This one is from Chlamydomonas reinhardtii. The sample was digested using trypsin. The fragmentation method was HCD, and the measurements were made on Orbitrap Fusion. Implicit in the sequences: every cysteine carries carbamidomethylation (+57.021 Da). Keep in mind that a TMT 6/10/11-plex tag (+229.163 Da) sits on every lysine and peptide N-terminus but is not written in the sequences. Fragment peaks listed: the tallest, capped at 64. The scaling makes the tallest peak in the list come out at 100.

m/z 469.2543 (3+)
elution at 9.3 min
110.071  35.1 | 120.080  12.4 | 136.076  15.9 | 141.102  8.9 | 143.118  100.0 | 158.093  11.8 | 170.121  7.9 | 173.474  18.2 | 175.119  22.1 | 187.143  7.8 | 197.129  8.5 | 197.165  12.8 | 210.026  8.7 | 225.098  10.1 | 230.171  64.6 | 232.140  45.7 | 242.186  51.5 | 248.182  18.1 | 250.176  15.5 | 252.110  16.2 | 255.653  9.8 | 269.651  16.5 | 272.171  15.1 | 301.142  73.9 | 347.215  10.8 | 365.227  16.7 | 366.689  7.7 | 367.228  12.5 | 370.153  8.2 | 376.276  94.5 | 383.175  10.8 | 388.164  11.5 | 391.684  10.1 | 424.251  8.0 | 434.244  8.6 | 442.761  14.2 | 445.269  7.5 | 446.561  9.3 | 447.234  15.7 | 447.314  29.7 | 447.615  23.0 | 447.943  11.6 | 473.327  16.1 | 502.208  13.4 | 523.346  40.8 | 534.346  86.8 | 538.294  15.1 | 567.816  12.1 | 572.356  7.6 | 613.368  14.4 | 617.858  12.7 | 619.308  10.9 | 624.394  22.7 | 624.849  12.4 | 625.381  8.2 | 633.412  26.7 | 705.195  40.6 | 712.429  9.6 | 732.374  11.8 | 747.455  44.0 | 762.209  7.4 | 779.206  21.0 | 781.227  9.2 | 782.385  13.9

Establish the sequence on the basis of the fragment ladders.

With m/z 469.2543 and charge 3+, the precursor has a neutral mass of 1404.741 Da.

y ions read from the C-terminal end; the starting point is water plus a proton (19.018):
y1 376.276: +357.258 = K(+229.16)
y2 523.346: +147.070 = F
y3 624.394: +101.048 = T
Subtract the last y ion from the whole peptide (MH+): 781.35 = unidentified residues

b series, N-terminal end first, starting from the mass of a proton (1.007):
b1 367.228: +366.221 = H with the terminal +229.16
b2 424.251: +57.023 = G
b3 538.294: +114.043 = N

From b 538.294, y 624.394 and the neutral mass: 244.07 = possibly D + E

Putting the steps together: HGN(244.07 Da)TFK. This is not a full sequence.

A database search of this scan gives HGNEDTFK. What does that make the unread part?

The gap of 244.07 is ED, calculated 244.070.
Calculated mass 1404.740 Da; observed 1404.741 Da.

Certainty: 0.99
Peak identities: 110.071 imm. H | 120.080 imm. F | 230.171 tag ion | 269.651 b3^2+ | 367.228 b1 | 376.276 y1 | 383.175 b5-17^2+ | 391.684 b5^2+ | 424.251 b2 | 523.346 y2 | 538.294 b3 | 624.394 y3